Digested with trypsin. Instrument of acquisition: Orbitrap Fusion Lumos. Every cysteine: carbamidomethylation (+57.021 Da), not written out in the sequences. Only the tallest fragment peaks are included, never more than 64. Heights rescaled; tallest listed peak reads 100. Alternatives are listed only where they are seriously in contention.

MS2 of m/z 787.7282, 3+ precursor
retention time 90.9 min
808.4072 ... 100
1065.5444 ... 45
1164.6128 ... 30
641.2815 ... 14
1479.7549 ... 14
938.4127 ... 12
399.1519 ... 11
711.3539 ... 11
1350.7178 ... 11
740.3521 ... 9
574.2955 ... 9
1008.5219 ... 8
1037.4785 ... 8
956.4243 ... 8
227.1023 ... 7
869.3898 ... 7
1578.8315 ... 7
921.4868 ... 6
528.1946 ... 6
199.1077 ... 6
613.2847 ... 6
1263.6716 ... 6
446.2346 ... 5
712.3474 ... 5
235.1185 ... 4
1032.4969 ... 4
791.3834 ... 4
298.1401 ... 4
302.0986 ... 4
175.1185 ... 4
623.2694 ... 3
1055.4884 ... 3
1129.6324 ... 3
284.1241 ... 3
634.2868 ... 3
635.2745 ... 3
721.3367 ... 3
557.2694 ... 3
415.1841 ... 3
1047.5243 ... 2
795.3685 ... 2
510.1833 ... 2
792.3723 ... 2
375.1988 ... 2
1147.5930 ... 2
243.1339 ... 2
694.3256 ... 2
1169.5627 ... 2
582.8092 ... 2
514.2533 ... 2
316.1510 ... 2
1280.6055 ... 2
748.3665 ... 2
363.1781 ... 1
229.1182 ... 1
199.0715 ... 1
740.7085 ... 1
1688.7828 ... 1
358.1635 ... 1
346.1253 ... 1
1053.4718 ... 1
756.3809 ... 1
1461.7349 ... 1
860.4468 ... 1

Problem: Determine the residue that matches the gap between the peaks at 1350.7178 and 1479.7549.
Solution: Observed 129.0371, residue mass 129.0426, matched to glutamate (E).

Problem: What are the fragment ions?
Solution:
y7: 808.4072
y10: 1065.5444
y11: 1164.6128
int PEGDEL: 641.2815
y14: 1479.7549
int PEGD: 399.1519
y6: 711.3539
y13: 1350.7178
y5: 574.2955
y9: 1008.5219
int PE: 227.1023
y15: 1578.8315
y8: 921.4868
int PEGDE: 528.1946
int PE-CO: 199.1077
y12: 1263.6716
y4: 446.2346
int PH: 235.1185
y7-NH3: 791.3834
int APE: 298.1401
int EGD: 302.0986
y1: 175.1185
int PEG: 284.1241
y5-NH3: 557.2694
int GDEL: 415.1841
y10-H2O: 1047.5243
y3: 375.1988
y11-NH3: 1147.5930
int EL: 243.1339
y6-NH3: 694.3256
y11++: 582.8092
int VES: 316.1510
int PHQ: 363.1781
int VE: 229.1182
int DEL: 358.1635
y14-H2O: 1461.7349

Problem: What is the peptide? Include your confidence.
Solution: AAPEGDELVESVVGSIPHQAAER
Estimated probability: 99%

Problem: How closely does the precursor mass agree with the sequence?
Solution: Taking 787.7275 as the calculated m/z, the error equals +0.8 ppm.

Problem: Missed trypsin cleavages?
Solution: None.

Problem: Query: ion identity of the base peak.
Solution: The annotation at m/z 808.4072 is y7, which stands for the last 7 residues (PHQAAER), charge 1+.

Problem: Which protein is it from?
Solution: MICOS complex subunit MIC60 (g.31312, A0A1B6F4T9, Cuerna arida), residues 453 to 475 (not unique: other genes encoding it, 1).